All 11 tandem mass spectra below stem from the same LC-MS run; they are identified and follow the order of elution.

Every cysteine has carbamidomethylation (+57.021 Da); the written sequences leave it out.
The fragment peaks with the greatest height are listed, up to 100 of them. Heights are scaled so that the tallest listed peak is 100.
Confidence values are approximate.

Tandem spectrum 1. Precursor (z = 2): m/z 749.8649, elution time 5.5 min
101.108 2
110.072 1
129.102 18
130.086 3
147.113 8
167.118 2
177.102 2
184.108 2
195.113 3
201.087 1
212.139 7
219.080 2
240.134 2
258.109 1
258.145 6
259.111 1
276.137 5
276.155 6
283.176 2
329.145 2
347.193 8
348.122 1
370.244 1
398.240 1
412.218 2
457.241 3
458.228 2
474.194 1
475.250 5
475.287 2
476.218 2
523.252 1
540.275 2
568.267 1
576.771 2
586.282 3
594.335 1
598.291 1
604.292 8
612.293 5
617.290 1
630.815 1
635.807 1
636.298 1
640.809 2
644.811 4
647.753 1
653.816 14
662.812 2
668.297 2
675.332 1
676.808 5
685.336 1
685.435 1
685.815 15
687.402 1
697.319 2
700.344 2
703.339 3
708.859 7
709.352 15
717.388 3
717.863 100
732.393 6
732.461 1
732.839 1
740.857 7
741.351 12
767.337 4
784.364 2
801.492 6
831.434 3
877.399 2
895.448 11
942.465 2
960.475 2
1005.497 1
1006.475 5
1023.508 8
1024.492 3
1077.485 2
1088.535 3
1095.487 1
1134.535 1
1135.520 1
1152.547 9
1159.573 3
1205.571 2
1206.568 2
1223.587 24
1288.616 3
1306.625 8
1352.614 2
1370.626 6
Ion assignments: 147.113 y1 +K | 276.155 y2 +E | 347.193 y3 +A | 475.250 y4 +Q | 604.292 y5 +E | 732.393 y6 +K | 1023.508 y8 +QY | 1370.626 y11 +M(+15.99)AE | 685.815 y11^2 | 276.137 b2 +KM(+15.99) | 476.218 b4 +AE | 767.337 b6 +QY | 1152.547 b9 +KEQ | 576.771 b9^2 | 1223.587 b10 +A | 612.293 b10^2 | 1352.614 b11 +E | 676.808 b11^2 | 129.102 y1-H2O | 130.086 y1-NH3 | 258.145 y2-H2O | 457.241 y4-H2O | 458.228 y4-NH3 | 586.282 y5-H2O | 1005.497 y8-H2O | 1306.625 y11-CH4SO | 653.816 y11-CH4SO^2 | 212.139 b2-CH4SO | 259.111 b2-NH3 | 283.176 b3-CH4SO | 412.218 b4-CH4SO | 540.275 b5-CH4SO | 703.339 b6-CH4SO | 831.434 b7-CH4SO | 960.475 b8-CH4SO | 1006.475 b8-H2O | 1088.535 b9-CH4SO | 1134.535 b9-H2O | 1135.520 b9-NH3 | 1159.573 b10-CH4SO | 1205.571 b10-H2O | 1288.616 b11-CH4SO | 668.297 b11-NH3^2 | 101.108 a1 | 717.863 prec-CH4SO^2 | 740.857 prec-H2O^2 | 741.351 prec-NH3^2 | 201.087 int. AE | 219.080 int. M(+15.99)A | 258.109 int. EQ | 329.145 int. AEQ | 348.122 int. M(+15.99)AE | 1206.568 b10-H2O+i
Sequences that fit:
1. KM(+15.99)AEQYKEQAEK	very high
PTMs: oxidation on M2; Error: +1.3 ppm; Matched intensity: 78%; Precursor neutral mass: 1497.715 Da

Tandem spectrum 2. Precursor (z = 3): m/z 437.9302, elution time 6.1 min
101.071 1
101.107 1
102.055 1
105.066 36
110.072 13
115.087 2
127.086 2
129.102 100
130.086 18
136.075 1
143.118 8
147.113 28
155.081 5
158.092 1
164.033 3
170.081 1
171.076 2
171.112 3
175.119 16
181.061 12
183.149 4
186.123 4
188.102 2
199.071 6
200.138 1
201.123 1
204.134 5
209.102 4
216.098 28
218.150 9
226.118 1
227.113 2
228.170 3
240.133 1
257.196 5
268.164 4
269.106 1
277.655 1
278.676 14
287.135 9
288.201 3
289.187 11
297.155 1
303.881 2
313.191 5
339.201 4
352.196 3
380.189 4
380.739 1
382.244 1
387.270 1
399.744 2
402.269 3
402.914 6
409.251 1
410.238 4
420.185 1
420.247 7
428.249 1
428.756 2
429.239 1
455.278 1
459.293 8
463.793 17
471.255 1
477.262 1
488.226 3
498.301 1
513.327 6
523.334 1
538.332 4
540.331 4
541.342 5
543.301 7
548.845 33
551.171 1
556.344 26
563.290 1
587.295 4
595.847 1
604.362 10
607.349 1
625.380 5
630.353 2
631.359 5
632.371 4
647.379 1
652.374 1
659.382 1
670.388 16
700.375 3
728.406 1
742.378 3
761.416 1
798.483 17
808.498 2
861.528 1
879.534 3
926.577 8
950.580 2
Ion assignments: 147.113 y1 +K | 218.150 y2 +A | 289.187 y3 +A | 402.269 y4 +I | 459.293 y5 +G | 556.344 y6 +P | 278.676 y6^2 | 670.388 y7 +N | 798.483 y8 +K | 399.744 y8^2 | 926.577 y9 +K | 463.793 y9^2 | 513.327 y10^2 +V | 548.845 y11^2 +A | 216.098 b2 +SQ | 287.135 b3 +A | 129.102 y1-H2O | 130.086 y1-NH3 | 200.138 y2-H2O | 201.123 y2-NH3 | 455.278 y9-NH3^2 | 540.331 y11-NH3^2 | 604.362 y12-NH3^2 | 199.071 b2-NH3 | 188.102 a2 | 127.086 int. PG-CO | 143.118 int. AV-CO | 155.081 int. PG | 171.112 int. AV | 228.170 int. VK | 257.196 int. KK | 268.164 int. PGI | 339.201 int. PGIA | 410.238 int. PGIAA | 101.071 immonium Q | 101.107 immonium K
Sequences that fit:
1. SQAVKKNPGIAAK	very high
PTMs: none; Error: +1.3 ppm; Matched intensity: 65%; Precursor neutral mass: 1310.769 Da

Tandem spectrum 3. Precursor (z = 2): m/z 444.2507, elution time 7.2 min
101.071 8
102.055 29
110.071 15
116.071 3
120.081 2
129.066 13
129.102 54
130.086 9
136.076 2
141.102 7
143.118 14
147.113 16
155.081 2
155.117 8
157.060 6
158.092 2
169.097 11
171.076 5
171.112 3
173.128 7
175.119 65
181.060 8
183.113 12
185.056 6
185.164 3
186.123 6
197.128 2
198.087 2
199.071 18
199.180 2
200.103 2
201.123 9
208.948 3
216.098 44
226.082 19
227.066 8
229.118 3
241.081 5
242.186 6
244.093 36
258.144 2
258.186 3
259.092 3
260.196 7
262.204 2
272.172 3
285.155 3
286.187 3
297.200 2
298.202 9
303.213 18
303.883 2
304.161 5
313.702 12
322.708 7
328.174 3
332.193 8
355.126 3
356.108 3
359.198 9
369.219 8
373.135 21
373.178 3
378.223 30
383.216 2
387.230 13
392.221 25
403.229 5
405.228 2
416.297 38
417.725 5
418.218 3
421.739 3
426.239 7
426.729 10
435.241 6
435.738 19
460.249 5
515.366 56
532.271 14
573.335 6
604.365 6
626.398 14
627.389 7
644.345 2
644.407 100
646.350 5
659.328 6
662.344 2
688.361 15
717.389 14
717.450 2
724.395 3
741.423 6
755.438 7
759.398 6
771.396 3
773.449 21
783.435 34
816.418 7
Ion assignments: 175.119 y1 +R | 303.213 y2 +K | 416.297 y3 +L | 515.366 y4 +V | 258.186 y4^2 | 644.407 y5 +E | 322.708 y5^2 | 773.449 y6 +E | 387.230 y6^2 | 244.093 b2 +NE | 373.135 b3 +E | 158.092 y1-NH3 | 286.187 y2-NH3 | 626.398 y5-H2O | 313.702 y5-H2O^2 | 755.438 y6-H2O | 378.223 y6-H2O^2 | 226.082 b2-H2O | 227.066 b2-NH3 | 355.126 b3-H2O | 356.108 b3-NH3 | 216.098 a2 | 435.241 prec-H2O^2 | 435.738 prec-NH3^2 | 201.123 int. EV-CO | 229.118 int. EV | 241.081 int. EE-H2O | 242.186 int. LK | 259.092 int. EE | 102.055 immonium E
Sequences that fit:
1. NEEVLKR	very high
PTMs: none; Error: -0.4 ppm; Matched intensity: 54%; Precursor neutral mass: 886.487 Da

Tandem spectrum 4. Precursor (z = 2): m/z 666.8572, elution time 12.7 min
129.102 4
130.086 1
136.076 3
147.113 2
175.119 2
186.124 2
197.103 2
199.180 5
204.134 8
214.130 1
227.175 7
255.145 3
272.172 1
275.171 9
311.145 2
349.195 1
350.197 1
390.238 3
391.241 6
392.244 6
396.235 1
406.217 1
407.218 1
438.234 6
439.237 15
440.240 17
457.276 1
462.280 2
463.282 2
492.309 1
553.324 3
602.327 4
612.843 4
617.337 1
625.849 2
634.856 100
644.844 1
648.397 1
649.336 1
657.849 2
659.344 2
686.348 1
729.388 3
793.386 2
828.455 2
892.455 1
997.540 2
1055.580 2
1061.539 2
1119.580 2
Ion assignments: 175.119 y1 +R | 272.172 y2 +P | 793.386 y7 | 892.455 y8 +V | 1119.580 y10 +NL | 214.130 b2 +GR | 1061.539 b10 | 255.145 y2-NH3 | 729.388 y7-CH4SO | 828.455 y8-CH4SO | 1055.580 y10-CH4SO | 197.103 b2-NH3 | 311.145 b3-NH3 | 997.540 b10-CH4SO | 634.856 prec-CH4SO^2 | 657.849 prec-H2O^2
Sequences that fit:
1. GRNLVTM(+15.99)TTAPR	high
PTMs: oxidation on M7; Error: +1.4 ppm; Matched intensity: 50%; Precursor neutral mass: 1331.700 Da

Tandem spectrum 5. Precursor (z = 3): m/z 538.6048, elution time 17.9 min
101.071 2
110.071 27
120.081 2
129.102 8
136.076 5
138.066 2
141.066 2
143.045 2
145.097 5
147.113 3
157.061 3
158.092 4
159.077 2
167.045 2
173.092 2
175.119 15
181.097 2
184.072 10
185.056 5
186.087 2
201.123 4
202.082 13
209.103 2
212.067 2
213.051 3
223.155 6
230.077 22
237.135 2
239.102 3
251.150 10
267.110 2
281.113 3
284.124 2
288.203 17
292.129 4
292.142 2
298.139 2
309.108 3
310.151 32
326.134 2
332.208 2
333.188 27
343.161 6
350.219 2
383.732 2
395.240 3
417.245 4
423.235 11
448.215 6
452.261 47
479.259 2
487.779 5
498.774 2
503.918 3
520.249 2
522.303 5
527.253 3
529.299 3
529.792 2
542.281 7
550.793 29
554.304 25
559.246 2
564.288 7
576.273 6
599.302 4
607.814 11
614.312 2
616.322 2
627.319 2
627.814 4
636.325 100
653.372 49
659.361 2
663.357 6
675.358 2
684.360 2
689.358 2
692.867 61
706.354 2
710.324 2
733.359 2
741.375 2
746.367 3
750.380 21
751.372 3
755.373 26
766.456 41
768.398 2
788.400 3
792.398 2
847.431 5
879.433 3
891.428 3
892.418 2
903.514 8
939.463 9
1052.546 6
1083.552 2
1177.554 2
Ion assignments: 175.119 y1 +R | 333.188 y3 +GT | 448.215 y4 +D | 576.273 y5 +Q | 689.358 y6 +L | 847.431 y8 +GT | 550.793 y10^2 +PR | 607.814 y11^2 +N | 636.325 y12^2 +G | 692.867 y13^2 +L | 750.380 y14^2 +D | 230.077 b2 +ND | 343.161 b3 +L | 158.092 y1-NH3 | 559.246 y5-NH3 | 1083.552 y10-NH3 | 542.281 y10-NH3^2 | 599.302 y11-NH3^2 | 627.319 y12-H2O^2 | 627.814 y12-NH3^2 | 684.360 y13-NH3^2 | 741.375 y14-H2O^2 | 212.067 b2-H2O | 213.051 b2-NH3 | 326.134 b3-NH3 | 202.082 a2 | 141.066 int. GT-H2O | 159.077 int. GT | 653.372 int. PRGTLQ | 101.071 immonium Q
Sequences that fit:
1. NDLGNPRGTLQDGTR	very high
PTMs: none; Error: +0.5 ppm; Matched intensity: 49%; Precursor neutral mass: 1612.793 Da

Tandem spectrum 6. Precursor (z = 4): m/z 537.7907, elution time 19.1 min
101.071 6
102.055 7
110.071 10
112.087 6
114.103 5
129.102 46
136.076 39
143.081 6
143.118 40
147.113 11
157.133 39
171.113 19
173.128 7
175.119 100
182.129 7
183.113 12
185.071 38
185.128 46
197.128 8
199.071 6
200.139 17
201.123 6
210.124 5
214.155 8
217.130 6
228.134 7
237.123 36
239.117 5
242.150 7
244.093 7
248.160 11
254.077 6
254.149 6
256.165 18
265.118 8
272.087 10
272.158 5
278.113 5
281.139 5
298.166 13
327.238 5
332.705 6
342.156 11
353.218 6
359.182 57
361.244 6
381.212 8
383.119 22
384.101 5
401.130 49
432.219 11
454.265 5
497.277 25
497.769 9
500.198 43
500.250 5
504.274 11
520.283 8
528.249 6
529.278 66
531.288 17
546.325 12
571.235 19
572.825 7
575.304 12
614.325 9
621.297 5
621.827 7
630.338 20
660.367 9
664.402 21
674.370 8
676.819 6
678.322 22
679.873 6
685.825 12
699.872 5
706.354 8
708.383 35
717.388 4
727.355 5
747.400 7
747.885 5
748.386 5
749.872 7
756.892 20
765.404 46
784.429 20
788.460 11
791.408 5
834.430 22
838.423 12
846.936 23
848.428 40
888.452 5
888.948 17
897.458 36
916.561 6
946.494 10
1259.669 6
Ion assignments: 147.113 y1 +K | 248.160 y2 +T | 361.244 y3 +L | 546.325 y5 +GQ | 788.460 y7 +NK | 916.561 y8 +K | 572.825 y10^2 +NN | 1259.669 y11 +D | 630.338 y11^2 | 679.873 y12^2 +V | 708.383 y13^2 +G | 765.404 y14^2 +N | 846.936 y15^2 +Y | 897.458 y16^2 +T | 185.128 b2 +LA | 256.165 b3 +A | 129.102 y1-H2O | 621.827 y11-NH3^2 | 699.872 y13-NH3^2 | 756.892 y14-NH3^2 | 838.423 y15-NH3^2 | 888.452 y16-H2O^2 | 888.948 y16-NH3^2 | 157.133 a2 | 242.150 int. AAV | 254.149 int. AVT-H2O | 272.158 int. AVT | 101.071 immonium Q | 136.076 immonium Y
Sequences that fit:
1. LAAVTYNGVDNNKNKGQLTK	very high
PTMs: none; Error: +0.1 ppm; Matched intensity: 33%; Precursor neutral mass: 2147.134 Da
Apparently also in the isolation window: QVGLM(+15.99)VQER, 2+, precursor 538.28. Ions: 175.119 y1 | 228.134 b2 | 432.219 y3 | 531.288 y4 | 678.322 y5 | 791.408 y6 | 848.428 y7

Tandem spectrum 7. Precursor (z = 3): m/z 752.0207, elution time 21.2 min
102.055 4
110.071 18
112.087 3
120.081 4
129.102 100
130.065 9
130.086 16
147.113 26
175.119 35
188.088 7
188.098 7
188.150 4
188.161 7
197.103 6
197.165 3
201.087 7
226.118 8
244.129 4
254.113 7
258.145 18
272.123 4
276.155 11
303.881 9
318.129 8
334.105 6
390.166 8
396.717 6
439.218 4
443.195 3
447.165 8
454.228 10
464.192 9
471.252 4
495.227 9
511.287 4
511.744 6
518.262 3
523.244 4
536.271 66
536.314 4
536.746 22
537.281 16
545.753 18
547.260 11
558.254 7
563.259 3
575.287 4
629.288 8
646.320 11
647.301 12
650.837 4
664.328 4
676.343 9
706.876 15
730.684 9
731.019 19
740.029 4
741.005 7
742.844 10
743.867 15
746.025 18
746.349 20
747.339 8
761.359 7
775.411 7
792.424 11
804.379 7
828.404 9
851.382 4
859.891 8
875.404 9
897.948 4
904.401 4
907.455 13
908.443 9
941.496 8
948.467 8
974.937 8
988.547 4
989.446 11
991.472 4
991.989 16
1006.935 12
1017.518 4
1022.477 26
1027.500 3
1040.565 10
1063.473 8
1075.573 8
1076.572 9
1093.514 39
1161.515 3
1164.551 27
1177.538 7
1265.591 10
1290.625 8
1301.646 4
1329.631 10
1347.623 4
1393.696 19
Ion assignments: 147.113 y1 +K | 276.155 y2 +E | 439.218 y3 +Y | 536.271 y4 +P | 664.328 y5 +Q | 792.424 y6 +K | 396.717 y6^2 | 907.455 y7 +D | 454.228 y7^2 | 1022.477 y8 +D | 511.744 y8^2 | 1093.514 y9 +A | 547.260 y9^2 | 1164.551 y10 +A | 1265.591 y11 +T | 747.339 y13^2 +NN | 1006.935 y17^2 | 1063.473 y18^2 +L | 575.287 b5 | 761.359 b6 +W | 875.404 b7 +N | 989.446 b8 +N | 495.227 b8^2 | 545.753 b9^2 +T | 859.891 b15^2 | 129.102 y1-H2O | 130.086 y1-NH3 | 258.145 y2-H2O | 518.262 y4-H2O | 646.320 y5-H2O | 647.301 y5-NH3 | 974.937 y17-CH4SO^2 | 511.287 b5-CH4SO | 558.254 b5-NH3 | 536.746 b9-H2O^2 | 851.382 b15-NH3^2 | 730.684 prec-CH4SO^3 | 746.025 prec-H2O^3 | 746.349 prec-NH3^3 | 226.118 int. QP | 244.129 int. DK | 334.105 int. GEM(+15.99) | 390.166 int. PYE | 102.055 immonium E | 731.019 prec-CH4SO^3+i
Sequences that fit:
1. KLGEM(+15.99)WNNTAADDKQPYEK	very high
PTMs: oxidation on M5; Error: +1.4 ppm; Matched intensity: 61%; Precursor neutral mass: 2253.040 Da

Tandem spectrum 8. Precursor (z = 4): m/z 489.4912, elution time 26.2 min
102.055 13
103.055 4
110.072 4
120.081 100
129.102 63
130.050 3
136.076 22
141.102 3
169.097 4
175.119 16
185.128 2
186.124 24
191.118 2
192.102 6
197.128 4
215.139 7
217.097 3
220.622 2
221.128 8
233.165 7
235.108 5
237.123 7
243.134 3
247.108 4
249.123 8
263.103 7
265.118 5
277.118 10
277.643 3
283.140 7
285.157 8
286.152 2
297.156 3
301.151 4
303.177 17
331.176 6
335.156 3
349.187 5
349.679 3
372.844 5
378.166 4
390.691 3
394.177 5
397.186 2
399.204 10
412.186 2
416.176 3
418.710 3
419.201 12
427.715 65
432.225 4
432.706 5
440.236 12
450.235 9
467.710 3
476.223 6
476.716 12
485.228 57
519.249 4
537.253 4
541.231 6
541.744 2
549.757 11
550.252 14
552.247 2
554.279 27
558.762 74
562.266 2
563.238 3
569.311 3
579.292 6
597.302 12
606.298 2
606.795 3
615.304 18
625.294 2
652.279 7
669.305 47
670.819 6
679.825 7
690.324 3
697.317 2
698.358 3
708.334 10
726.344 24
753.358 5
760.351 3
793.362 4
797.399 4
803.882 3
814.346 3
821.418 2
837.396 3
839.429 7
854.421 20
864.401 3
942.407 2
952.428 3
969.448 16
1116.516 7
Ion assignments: 175.119 y1 +R | 303.177 y2 +Q | 440.236 y3 +H | 220.622 y3^2 | 554.279 y4 +N | 277.643 y4^2 | 669.305 y5 +D | 335.156 y5^2 | 797.399 y6 +K | 399.204 y6^2 | 854.421 y7 +G | 427.715 y7^2 | 969.448 y8 +D | 485.228 y8^2 | 1116.516 y9 +F | 558.762 y9^2 | 372.844 y9^3 | 615.304 y10^2 +I | 679.825 y11^2 +E | 753.358 y12^2 +F | 803.882 y13^2 +T | 186.124 b2 +GK | 349.187 b3 +Y | 450.235 b4 +T | 597.302 b5 +F | 726.344 b6 +E | 839.429 b7 +I | 286.152 y2-NH3 | 537.253 y4-NH3 | 652.279 y5-NH3 | 390.691 y6-NH3^2 | 837.396 y7-NH3 | 418.710 y7-H2O^2 | 419.201 y7-NH3^2 | 952.428 y8-NH3 | 476.223 y8-H2O^2 | 476.716 y8-NH3^2 | 549.757 y9-H2O^2 | 550.252 y9-NH3^2 | 606.298 y10-H2O^2 | 606.795 y10-NH3^2 | 670.819 y11-H2O^2 | 169.097 b2-NH3 | 331.176 b3-H2O | 432.225 b4-H2O | 579.292 b5-H2O | 708.334 b6-H2O | 821.418 b7-H2O | 569.311 a5 | 215.139 int. EI-CO | 221.128 int. TF-CO | 235.108 int. FD-CO | 237.123 int. YT-CO | 243.134 int. EI | 247.108 int. YT-H2O | 249.123 int. TF | 263.103 int. FD | 265.118 int. YT | 277.118 int. FE | 301.151 int. DGK | 378.166 int. TFE | 394.177 int. YTF-H2O | 412.186 int. YTF | 416.176 int. DGKD | 541.231 int. YTFE | 102.055 immonium E | 110.072 immonium H | 120.081 immonium F | 136.076 immonium Y
Sequences that fit:
1. GKYTFEIFDGKDNHQR	very high
PTMs: none; Error: +1.2 ppm; Matched intensity: 84%; Precursor neutral mass: 1953.936 Da

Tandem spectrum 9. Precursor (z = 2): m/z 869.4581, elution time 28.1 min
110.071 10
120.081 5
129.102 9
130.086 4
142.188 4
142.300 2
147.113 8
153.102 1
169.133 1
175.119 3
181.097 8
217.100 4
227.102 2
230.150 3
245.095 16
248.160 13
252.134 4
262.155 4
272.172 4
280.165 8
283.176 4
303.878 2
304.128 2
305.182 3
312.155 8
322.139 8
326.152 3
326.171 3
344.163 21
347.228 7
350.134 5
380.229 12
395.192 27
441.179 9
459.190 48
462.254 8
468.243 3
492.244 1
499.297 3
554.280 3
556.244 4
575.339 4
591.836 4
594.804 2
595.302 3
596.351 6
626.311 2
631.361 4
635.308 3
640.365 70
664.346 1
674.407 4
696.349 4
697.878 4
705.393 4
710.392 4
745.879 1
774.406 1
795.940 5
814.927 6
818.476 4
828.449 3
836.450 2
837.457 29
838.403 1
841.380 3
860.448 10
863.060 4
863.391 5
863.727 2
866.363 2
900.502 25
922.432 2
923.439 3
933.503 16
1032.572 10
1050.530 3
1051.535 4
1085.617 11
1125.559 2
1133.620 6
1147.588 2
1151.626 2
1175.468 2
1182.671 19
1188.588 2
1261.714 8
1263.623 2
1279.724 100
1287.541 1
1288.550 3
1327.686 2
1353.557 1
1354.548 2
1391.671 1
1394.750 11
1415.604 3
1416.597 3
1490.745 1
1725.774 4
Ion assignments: 147.113 y1 +K | 248.160 y2 +T | 347.228 y3 +V | 462.254 y4 +D | 575.339 y5 +I | 674.407 y6 +V | 900.502 y8 +PE | 1085.617 y10 +GK | 1182.671 y11 +P | 591.836 y11^2 | 1279.724 y12 +P | 640.365 y12^2 | 1394.750 y13 +D | 697.878 y13^2 | 795.940 y15^2 +PV | 245.095 b2 +M(+15.99)P | 344.163 b3 +V | 459.190 b4 +D | 556.244 b5 +P | 838.403 b8 +PGK | 696.349 b13^2 | 1490.745 b14 +V | 745.879 b14^2 | 129.102 y1-H2O | 130.086 y1-NH3 | 230.150 y2-H2O | 1261.714 y12-H2O | 631.361 y12-H2O^2 | 181.097 b2-CH4SO | 280.165 b3-CH4SO | 326.152 b3-H2O | 395.192 b4-CH4SO | 441.179 b4-H2O | 492.244 b5-CH4SO | 1327.686 b13-CH4SO | 217.100 a2 | 837.457 prec-CH4SO^2 | 860.448 prec-H2O^2 | 227.102 int. PE | 252.134 int. PPG | 283.176 int. PGK | 312.155 int. PVD | 326.171 int. PEV | 380.229 int. PPGK | 554.280 int. PEVID
Sequences that fit:
1. M(+15.99)PVDPPGKPEVIDVTK	very high
PTMs: oxidation on M1; Error: -0.1 ppm; Matched intensity: 74%; Precursor neutral mass: 1736.902 Da

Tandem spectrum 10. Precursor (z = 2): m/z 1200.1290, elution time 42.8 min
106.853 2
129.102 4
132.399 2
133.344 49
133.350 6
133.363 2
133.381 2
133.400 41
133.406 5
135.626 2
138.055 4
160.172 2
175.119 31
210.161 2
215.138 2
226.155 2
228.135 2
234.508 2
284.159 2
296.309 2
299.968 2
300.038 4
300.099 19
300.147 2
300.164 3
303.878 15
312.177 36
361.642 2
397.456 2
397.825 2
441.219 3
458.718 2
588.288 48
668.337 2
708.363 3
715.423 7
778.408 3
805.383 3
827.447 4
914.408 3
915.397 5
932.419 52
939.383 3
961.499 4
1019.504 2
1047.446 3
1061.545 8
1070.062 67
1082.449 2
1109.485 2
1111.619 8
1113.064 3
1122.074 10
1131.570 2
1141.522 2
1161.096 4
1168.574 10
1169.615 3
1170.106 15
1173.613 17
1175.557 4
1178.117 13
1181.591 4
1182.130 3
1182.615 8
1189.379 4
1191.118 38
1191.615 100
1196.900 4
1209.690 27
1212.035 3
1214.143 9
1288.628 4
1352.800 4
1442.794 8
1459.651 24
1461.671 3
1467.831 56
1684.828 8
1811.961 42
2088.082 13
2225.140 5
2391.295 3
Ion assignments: 175.119 y1 +R | 312.177 y2 +H | 441.219 y3 +E | 588.288 y4 +F | 932.419 y7 +QTD | 1047.446 y8 +D | 1288.628 y10 +LK | 1684.828 y14 | 1122.074 y19^2 | 715.423 b6 | 1111.619 b10 | 1352.800 b12 +LK | 1467.831 b13 +D | 1811.961 b16 +QTD | 2088.082 b18 +FE | 2225.140 b19 +H | 1113.064 b19^2 | 914.408 y7-H2O | 915.397 y7-NH3 | 1191.118 prec-H2O^2 | 1191.615 prec-NH3^2
Sequences that fit:
1. RALVFQPVAELKDQTDFEHR	very high
PTMs: none; Error: +1.7 ppm; Matched intensity: 51%; Precursor neutral mass: 2398.243 Da

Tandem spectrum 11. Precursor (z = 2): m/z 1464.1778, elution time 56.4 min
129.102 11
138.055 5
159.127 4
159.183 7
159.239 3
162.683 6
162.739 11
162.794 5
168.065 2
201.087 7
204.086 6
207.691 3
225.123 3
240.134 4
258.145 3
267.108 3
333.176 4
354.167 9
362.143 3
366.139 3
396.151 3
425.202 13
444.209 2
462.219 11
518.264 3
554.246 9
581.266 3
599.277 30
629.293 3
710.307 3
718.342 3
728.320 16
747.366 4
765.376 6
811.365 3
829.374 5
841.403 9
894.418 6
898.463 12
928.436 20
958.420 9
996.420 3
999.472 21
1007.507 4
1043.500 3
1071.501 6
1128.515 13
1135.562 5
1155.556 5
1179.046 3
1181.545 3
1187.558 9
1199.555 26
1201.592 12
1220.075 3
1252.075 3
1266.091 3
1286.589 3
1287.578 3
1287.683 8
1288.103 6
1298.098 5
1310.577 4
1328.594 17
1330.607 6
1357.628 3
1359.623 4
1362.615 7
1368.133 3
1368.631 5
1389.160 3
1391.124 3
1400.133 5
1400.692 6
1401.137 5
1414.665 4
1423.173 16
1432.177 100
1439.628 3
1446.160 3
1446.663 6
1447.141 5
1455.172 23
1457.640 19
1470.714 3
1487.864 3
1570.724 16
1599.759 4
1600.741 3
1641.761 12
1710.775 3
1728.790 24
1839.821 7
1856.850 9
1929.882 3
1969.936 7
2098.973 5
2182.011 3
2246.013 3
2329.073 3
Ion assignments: 333.176 y3 +EGK | 462.219 y4 +E | 599.277 y5 +H | 728.320 y6 +E | 841.403 y7 +L | 928.436 y8 +S | 999.472 y9 +A | 1128.515 y10 +E | 1328.594 y12 +EA | 1457.640 y13 +E | 1570.724 y14 +L | 1641.761 y15 +A | 1856.850 y17 +QS | 1969.936 y18 +L | 2098.973 y19 +E | 2246.013 y20 +M(+15.99) | 1187.558 y21^2 +K | 1252.075 y22^2 +E | 225.123 b2 +(-17.03)-QL | 354.167 b3 +E | 425.202 b4 +A | 554.246 b5 +E | 829.374 b7 +KM(+15.99) | 958.420 b8 +E | 1071.501 b9 +L | 1199.555 b10 +Q | 1286.589 b11 +S | 1357.628 b12 +A | 1470.714 b13 +L | 1599.759 b14 +E | 1728.790 b15 +E | 2329.073 b21 | 1298.098 b23^2 +HE | 1362.615 b24^2 +E | 1391.124 b25^2 +G | 129.102 y1-H2O | 444.209 y4-H2O | 581.266 y5-H2O | 710.307 y6-H2O | 1310.577 y12-H2O | 1439.628 y13-H2O | 1839.821 y17-NH3 | 1155.556 y21-CH4SO^2 | 1179.046 y21-NH3^2 | 1220.075 y22-CH4SO^2 | 1400.133 y25-NH3^2 | 765.376 b7-CH4SO | 811.365 b7-H2O | 894.418 b8-CH4SO | 1007.507 b9-CH4SO | 1135.562 b10-CH4SO | 1181.545 b10-H2O | 1710.775 b15-H2O | 2182.011 b20-H2O | 1043.500 a9 | 1432.177 prec-CH4SO^2 | 1455.172 prec-H2O^2 | 201.087 int. EA | 240.134 int. EK-H2O | 258.145 int. EK | 267.108 int. EH | 396.151 int. EHE | 518.264 int. KM(+15.99)EL
Sequences that fit:
1. (-17.03)-QLEAEKM(+15.99)ELQSALEEAEASLEHEEGK	very high
PTMs: cyclisation to pyroglutamate on the N-terminus and oxidation on M7; Error: +0.7 ppm; Matched intensity: 76%; Precursor neutral mass: 2926.341 Da

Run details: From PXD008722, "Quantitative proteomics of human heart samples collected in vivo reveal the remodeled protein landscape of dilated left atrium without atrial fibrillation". The biological source of the sample is Homo sapiens. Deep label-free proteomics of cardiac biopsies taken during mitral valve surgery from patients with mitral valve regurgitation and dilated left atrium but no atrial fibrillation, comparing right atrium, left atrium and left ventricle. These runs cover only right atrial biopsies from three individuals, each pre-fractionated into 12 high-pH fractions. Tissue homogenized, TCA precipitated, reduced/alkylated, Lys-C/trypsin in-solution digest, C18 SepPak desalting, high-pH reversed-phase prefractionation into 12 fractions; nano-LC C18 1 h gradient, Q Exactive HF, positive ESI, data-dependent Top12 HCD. Sample details: material: right atrium biopsy; clinical group: mitral valve regurgitation; fraction: 8. Proteolysis: trypsin. For these spectra the fragmentation method was HCD.